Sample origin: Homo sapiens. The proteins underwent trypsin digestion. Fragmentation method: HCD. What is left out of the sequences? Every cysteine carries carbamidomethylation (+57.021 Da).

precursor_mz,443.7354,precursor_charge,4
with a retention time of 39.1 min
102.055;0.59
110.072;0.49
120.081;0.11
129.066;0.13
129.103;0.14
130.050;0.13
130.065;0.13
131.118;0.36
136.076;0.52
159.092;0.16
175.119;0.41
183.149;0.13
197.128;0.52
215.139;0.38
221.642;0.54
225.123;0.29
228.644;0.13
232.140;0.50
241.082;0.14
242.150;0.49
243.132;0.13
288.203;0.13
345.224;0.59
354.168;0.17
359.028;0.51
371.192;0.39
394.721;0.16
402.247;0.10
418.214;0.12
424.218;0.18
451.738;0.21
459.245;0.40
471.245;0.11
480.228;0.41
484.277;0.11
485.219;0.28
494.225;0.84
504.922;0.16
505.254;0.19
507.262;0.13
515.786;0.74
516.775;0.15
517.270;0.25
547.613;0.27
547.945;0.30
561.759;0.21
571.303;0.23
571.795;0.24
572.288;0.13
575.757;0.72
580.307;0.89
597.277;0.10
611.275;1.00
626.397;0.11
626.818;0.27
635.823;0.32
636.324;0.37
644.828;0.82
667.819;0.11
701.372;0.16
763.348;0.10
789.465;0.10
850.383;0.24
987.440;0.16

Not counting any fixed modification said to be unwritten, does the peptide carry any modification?
No, there is none to report.

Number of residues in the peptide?
It has 14 residues.

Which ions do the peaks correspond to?
* 102.06 = Imm-E
* 129.10 = y1-H2O
* 225.12 = b2-NH3
* 242.15 = b2
* 354.17 = b3-NH3
* 371.19 = b3
* 394.72 = y6++
* 459.25 = y7++
* 484.28 = b4
* 515.79 = y8++
* 571.30 = y9-H2O++
* 571.80 = y9-NH3++
* 580.31 = y9++
* 635.82 = y10-H2O++
* 636.32 = y10-H2O++ M+1
* 644.83 = y10++
* 701.37 = y11++

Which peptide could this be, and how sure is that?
{"LQEIEELEREAERK": "99%"}